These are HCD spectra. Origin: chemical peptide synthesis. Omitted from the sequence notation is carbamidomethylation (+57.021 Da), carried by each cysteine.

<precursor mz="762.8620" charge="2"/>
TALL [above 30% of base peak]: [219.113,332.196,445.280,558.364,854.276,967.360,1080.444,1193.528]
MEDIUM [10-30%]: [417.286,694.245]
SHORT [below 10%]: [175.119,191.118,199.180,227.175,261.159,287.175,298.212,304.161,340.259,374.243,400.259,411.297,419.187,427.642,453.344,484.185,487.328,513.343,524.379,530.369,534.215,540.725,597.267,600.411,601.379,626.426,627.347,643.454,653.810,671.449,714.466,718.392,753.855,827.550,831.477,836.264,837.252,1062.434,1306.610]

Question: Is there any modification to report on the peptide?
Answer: No, there is none to report.

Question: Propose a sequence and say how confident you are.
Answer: {"AFLIILCCDDER": 0.99}

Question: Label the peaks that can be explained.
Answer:
- y7, 967.360
- y8, 1080.444
- b3, 332.196
- y6, 854.276
- b4, 445.280
- b5, 558.364
- b2, 219.113
- y9, 1193.528
- y5, 694.245
- a4, 417.286
- b6, 671.449
- y10, 1306.610
- a2, 191.118
- y10^2+, 653.810
- int(LI), 227.175
- y2, 304.161
- y9^2+, 597.267
- int(LI-CO), 199.180
- a5, 530.369
- y8^2+, 540.725
- y7^2+, 484.185
- int(LII), 340.259
- y4, 534.215
- y1, 175.119
- y3, 419.187
- int(FLI), 374.243
- a6, 643.454
- y6-NH3, 837.252
- b7, 831.477
- precursor-H2O^2+, 753.855
- int(FL), 261.159
- y6-H2O, 836.264
- int(FLII), 487.328
- y8-H2O, 1062.434
- y6^2+, 427.642
- int(LIIL), 453.344

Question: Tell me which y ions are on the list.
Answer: y1, y2, y3, y4, y5, y6, y7, y8, y9 and y10.

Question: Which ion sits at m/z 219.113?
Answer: The annotation at m/z 219.113 is b2, which stands for the first 2 residues (AF), charge 1+.

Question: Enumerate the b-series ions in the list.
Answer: b2, b3, b4, b5, b6 and b7.